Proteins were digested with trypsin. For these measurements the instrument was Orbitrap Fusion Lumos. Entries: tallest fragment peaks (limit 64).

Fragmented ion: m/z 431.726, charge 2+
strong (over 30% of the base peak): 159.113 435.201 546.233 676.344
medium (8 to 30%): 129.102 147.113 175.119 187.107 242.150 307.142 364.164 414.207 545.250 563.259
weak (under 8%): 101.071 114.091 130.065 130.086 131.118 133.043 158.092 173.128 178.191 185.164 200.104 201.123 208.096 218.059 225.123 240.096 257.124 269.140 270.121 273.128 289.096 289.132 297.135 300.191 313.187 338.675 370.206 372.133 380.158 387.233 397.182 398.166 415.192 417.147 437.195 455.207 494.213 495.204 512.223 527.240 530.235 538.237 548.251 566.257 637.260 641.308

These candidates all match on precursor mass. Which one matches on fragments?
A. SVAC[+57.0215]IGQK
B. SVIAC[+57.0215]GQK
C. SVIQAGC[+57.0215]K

The answer is C. Matches (b and y ions) = 4 for A, 6 for B and 9 for C.

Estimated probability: 0.99
Assigned peaks: 159.113 (a2+), 676.344 (y6+), 435.201 (y4+), 546.233 (y5-NH3+), 187.107 (b2+), 563.259 (y5+), 364.164 (y3+), 307.142 (y2+), 242.150 (int. IQ), 129.102 (y1-H2O+), 147.113 (y1+), 133.043 (C(cam) immonium), 289.096 (int. AGC[+57.0215]), 257.124 (int. QAG), 130.086 (y1-NH3+), 289.132 (y2-H2O+), 313.187 (int. IQA), 218.059 (int. GC[+57.0215]), 101.071 (Q immonium), 370.206 (int. IQAG), 300.191 (b3+), 338.675 (y6++), 200.104 (int. QA)